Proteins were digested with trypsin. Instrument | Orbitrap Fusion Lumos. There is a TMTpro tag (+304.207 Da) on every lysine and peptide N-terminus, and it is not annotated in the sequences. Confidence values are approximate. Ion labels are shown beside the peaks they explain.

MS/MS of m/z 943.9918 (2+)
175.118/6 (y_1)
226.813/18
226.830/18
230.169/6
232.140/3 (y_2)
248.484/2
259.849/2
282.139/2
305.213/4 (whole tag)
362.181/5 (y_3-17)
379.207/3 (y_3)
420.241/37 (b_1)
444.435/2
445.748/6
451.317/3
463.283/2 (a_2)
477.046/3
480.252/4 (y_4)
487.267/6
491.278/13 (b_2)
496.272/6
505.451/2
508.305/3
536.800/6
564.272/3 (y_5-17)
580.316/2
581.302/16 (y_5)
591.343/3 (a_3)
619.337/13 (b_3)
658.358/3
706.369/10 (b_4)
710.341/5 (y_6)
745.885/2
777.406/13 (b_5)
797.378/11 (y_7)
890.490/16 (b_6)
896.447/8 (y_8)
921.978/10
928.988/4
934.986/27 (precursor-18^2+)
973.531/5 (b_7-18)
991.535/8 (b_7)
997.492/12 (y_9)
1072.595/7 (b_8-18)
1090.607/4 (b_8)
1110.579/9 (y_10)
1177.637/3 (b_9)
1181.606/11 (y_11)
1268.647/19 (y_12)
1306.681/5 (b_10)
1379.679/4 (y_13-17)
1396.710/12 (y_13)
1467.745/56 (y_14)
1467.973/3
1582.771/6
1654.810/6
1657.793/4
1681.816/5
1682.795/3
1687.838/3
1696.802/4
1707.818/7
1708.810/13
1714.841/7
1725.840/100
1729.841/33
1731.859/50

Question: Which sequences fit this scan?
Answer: DAQSALTVSETTFGR [confident]

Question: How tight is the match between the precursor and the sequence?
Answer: The calculated m/z equals 943.9926; accordingly, the error equals -0.8 ppm.

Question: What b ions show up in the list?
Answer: b1, b2, b3, b4, b5, b6, b7, b8, b9 and b10.